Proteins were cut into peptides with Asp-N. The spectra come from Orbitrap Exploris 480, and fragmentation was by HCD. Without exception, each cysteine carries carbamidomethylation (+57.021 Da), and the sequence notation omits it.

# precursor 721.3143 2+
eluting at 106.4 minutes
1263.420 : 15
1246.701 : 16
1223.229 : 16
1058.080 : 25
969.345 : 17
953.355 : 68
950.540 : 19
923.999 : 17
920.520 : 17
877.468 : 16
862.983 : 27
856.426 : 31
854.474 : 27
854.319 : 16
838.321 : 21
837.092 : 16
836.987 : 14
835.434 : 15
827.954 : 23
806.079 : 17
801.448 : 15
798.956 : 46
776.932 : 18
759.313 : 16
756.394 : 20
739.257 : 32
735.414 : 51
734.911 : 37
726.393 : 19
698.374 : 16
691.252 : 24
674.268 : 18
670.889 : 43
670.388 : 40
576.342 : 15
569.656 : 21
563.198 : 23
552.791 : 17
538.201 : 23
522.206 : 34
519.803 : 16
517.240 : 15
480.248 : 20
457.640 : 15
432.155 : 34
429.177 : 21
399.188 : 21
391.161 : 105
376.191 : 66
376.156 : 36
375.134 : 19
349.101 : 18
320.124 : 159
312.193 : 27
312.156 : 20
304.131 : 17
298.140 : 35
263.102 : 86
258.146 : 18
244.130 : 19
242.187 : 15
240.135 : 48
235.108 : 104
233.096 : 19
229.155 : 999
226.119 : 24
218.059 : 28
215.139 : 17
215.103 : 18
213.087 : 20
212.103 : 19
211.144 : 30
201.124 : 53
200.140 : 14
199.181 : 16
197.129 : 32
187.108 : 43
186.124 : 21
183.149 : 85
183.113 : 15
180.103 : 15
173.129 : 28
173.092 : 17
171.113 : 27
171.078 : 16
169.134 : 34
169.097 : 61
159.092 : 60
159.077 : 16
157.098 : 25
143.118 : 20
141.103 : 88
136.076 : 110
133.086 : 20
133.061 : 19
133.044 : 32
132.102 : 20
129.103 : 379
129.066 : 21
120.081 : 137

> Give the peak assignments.
- immonium F, 120.081
- int. GA, 129.066
- y1, 132.102
- immonium C(cam), 133.044
- int. VD-CO, 187.108
- y2-H2O, 211.144
- int. VD, 215.103
- int. GC, 218.059
- y2, 229.155
- a2, 235.108
- b2, 263.102
- y3-CH4SO, 312.193
- b3, 320.124
- int. MGC, 349.101
- int. CVD, 375.134
- int. DIM[Oxidation], 376.156
- y3, 376.191
- b4, 391.161
- int. GCVD, 432.155
- b5, 522.206
- b7, 739.257
- b8, 838.321
- y8-CH4SO, 856.426
- b9, 953.355

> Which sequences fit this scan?
  DFGAMGCVDIM[Oxidation]PL: 99%

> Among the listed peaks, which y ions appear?
y1, y2 and y3.

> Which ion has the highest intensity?
The peak at m/z 229.155 belongs to y2, i.e. the last 2 residues (PL), charge 1+.

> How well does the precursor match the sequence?
Calculated m/z: 721.3116; error: +3.7 ppm.

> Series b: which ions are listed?
b2, b3, b4, b5, b7, b8 and b9.